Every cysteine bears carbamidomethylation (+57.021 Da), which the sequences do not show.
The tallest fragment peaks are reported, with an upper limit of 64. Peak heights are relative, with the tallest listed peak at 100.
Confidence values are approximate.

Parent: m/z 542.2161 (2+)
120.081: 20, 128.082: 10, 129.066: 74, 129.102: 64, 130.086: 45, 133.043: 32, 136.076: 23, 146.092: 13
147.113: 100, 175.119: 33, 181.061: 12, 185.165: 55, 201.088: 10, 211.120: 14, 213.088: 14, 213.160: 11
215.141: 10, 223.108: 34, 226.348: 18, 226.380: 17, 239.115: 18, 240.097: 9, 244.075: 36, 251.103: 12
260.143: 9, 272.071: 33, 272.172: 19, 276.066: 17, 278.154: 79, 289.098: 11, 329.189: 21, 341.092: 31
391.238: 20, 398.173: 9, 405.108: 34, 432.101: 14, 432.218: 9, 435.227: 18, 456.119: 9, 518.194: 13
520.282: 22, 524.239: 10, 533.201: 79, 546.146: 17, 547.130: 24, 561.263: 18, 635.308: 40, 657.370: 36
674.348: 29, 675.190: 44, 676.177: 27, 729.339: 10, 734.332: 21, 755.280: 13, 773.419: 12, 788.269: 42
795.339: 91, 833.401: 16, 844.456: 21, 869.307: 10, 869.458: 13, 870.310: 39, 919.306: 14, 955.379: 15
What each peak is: y1-H2O 129.102, y1-NH3 130.086, imm C(cam) 133.043, y1 147.113, y2-H2O 260.143, b2-NH3 272.071, y2 278.154, b2 289.098, y3 391.238, y6++ 398.173, CDE internal 405.108, b3-NH3 432.101, CDEI internal 518.194, y4 520.282, b4-H2O 546.146, b4-NH3 547.130, y5 635.308, b5-H2O 675.190, b5-NH3 676.177, b6-H2O 788.269, y6 795.339, b7-H2O 919.306, y7 955.379
Best candidate: QCCDEIMK, 99%
PTMs: only the fixed ones | Elemental formula: C41H70N12O16S3 | Calculated monoisotopic mass: 1082.4195 Da | Error: -1.7 ppm | Bond coverage: 7 of 7 | Protein: Rhotekin (RTKN, Q9BST9) | Measured neutral mass: 1082.418 Da

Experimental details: Sample species: Homo sapiens. Conditions of this sample: strain: MCF7; material: cells; extract: pan-14-3-3 immunoprecipitation. The peptides result from digestion with trypsin. How were the spectra acquired? On Orbitrap Exploris 480, using HCD.